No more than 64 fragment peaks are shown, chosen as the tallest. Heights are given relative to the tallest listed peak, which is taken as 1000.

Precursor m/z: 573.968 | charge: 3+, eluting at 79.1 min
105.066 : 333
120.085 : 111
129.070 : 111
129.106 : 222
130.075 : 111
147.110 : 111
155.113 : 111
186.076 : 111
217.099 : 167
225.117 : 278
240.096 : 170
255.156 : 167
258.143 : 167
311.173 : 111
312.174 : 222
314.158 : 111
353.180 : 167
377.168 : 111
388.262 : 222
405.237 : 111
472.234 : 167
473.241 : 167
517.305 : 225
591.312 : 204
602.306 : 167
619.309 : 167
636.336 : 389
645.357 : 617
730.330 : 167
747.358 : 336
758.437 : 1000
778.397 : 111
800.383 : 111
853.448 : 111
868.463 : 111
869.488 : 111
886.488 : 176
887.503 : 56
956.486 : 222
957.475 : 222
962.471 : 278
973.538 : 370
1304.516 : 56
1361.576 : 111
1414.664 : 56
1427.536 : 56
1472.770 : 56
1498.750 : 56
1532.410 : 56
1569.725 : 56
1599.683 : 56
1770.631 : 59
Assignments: 147.110 (y(1)+ +K), 388.262 (y(3)+ +LQ), 517.305 (y(4)+ +E), 645.357 (y(5)+ +Q), 758.437 (y(6)+ +L), 886.488 (y(7)+ +Q), 973.538 (y(8)+ +S), 472.234 (b(4)+), 619.309 (b(5)+ +F), 747.358 (b(6)+ +Q), 962.471 (b(8)+ +SQ), 602.306 (b(10)++ +LQ), 258.143 (y(2)-NH3+), 869.488 (y(7)-NH3+), 956.486 (y(8)-NH3+), 730.330 (b(6)-NH3+), 778.397 (b(13)-H2O++), 591.312 (a(5)+)
Peptide candidates:
* KLDDFQSQLQELQK (confidence 0.99)
Calculated mass: 1718.8839 Da
Intensity explained: 52%
From protein: 65-kDa microtubule-associated protein 1 (MAP65-1, Q9FLP0)
Position in protein: 159-172
Organism: Arabidopsis thaliana
Measured neutral mass: 1718.882 Da

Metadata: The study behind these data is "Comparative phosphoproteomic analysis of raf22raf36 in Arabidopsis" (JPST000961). This one is from Arabidopsis thaliana. Peptides were produced with trypsin as the protease. These spectra were measured on TripleTOF 5600.